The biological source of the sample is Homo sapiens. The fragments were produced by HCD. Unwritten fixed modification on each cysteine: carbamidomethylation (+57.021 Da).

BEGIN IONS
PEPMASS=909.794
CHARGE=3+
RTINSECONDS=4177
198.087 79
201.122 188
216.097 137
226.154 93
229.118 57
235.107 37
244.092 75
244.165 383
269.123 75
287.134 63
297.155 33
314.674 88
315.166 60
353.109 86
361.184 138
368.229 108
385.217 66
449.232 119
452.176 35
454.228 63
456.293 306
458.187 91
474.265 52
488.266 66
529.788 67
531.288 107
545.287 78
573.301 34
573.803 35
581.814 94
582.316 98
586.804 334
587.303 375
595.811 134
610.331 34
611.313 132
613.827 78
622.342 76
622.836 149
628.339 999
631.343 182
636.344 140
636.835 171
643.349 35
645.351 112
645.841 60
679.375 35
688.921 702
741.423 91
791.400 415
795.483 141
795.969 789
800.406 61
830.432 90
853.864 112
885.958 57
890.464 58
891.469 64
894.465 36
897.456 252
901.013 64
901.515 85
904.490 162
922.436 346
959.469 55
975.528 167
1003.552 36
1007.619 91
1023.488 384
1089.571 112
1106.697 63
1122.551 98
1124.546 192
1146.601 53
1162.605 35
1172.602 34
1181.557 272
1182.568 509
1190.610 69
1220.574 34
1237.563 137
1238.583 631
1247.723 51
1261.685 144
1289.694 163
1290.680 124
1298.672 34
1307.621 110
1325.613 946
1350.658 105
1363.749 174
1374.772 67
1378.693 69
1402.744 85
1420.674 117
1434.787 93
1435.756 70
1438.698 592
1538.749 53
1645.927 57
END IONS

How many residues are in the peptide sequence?
Peptide length = 25 residues.

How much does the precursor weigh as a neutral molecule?
In daltons, 2726.360, from (m/z − 1.00728) × 3.

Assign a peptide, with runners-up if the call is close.
1. DIRKDLYANTVLSGGTTMYPGIADR 99%

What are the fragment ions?
198.09 is int. NT-H2O; 201.12 is a(2); 216.10 is int. NT; 229.12 is b(2); 235.11 is int. YA; 269.12 is int. ANT-H2O; 287.13 is int. ANT; 297.16 is int. NTV-H2O; 314.67 is b(5)^2; 315.17 is int. NTV; 361.18 is y(3); 385.22 is b(3); 454.23 is int. PGIAD; 474.27 is y(4); 488.27 is b(8)^2; 531.29 is y(5); 545.29 is b(9)^2; 586.80 is b(10)-H2O^2; 587.30 is b(10)-NH3^2; 595.81 is b(10)^2; 610.33 is b(5)-H2O; 611.31 is b(5)-NH3; 628.34 is b(5); 636.34 is b(11)-H2O^2; 636.84 is b(11)-NH3^2; 645.35 is b(11)^2; 741.42 is b(6); 791.40 is y(7); 894.47 is b(17)-H2O^2; 904.49 is b(7); 922.44 is y(8); 975.53 is b(8); 1023.49 is y(9); 1089.57 is b(9); 1124.55 is y(10); 1172.60 is b(10)-H2O; 1181.56 is y(11); 1190.61 is b(10); 1220.57 is y(12)-H2O; 1238.58 is y(12); 1261.69 is a(11); 1289.69 is b(11); 1307.62 is y(13)-H2O; 1325.61 is y(13); 1374.77 is a(12); 1402.74 is b(12); 1420.67 is y(14)-H2O; 1438.70 is y(14)